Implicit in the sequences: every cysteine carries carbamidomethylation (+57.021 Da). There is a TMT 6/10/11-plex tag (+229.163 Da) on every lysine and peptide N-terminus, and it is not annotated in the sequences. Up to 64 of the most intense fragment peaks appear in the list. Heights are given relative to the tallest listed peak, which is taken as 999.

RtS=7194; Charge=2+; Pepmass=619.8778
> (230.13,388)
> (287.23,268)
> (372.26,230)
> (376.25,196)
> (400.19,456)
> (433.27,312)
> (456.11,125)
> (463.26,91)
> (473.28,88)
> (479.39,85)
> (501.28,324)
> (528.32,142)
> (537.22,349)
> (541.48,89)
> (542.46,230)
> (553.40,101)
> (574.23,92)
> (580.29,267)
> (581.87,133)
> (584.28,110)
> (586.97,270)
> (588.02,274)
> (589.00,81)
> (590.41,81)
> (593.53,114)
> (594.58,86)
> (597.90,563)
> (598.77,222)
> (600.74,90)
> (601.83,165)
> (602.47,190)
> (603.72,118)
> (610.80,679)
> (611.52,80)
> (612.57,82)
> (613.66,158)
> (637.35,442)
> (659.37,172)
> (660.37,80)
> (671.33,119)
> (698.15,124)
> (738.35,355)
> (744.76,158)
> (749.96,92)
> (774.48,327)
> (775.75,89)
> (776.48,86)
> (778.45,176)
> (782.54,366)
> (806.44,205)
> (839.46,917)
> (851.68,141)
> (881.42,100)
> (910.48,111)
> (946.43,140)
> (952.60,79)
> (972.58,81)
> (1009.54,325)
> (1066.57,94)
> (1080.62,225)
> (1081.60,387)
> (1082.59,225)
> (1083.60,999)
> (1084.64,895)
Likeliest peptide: GITTGFGK - 99%
Modifications: only the fixed ones
Elemental formula: C51[13C]8H97N11[15N]2O15
Theoretical neutral mass: 1237.7436 Da
Matched intensity: 37%
Bonds covered: 7 of 7
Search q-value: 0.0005
Source protein: Histidine ammonia-lyase (Hal, P21213)
Location: 165-172
Organism: Rattus norvegicus
Peptide ends: one end was not made by the enzyme
Order not fixed by the main ion series: none
Fragment ions:
287.23 b1
372.26 a2
376.25 y1
400.19 b2
433.27 y2
473.28 a3
501.28 b3
580.29 y3
584.28 b4-H2O
602.47 b4
610.80 p-H2O^2
637.35 y4
659.37 b5
660.37 b5 M+1
738.35 y5
778.45 a6
806.44 b6
839.46 y6
952.60 y7

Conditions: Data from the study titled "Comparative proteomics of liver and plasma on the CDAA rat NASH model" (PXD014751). Sampled organism(s): Rattus norvegicus. Recorded for this sample: strain: Han Wistar (RjHan:WI); time: 12 weeks on diet; diet: CDAA and CSAA animals mixed in one TMT plex. Digestion was done with trypsin. Fragmentation was carried out by CID, with Orbitrap Fusion Lumos as the instrument. MS2 resolution: low (0.5 m/z tolerance).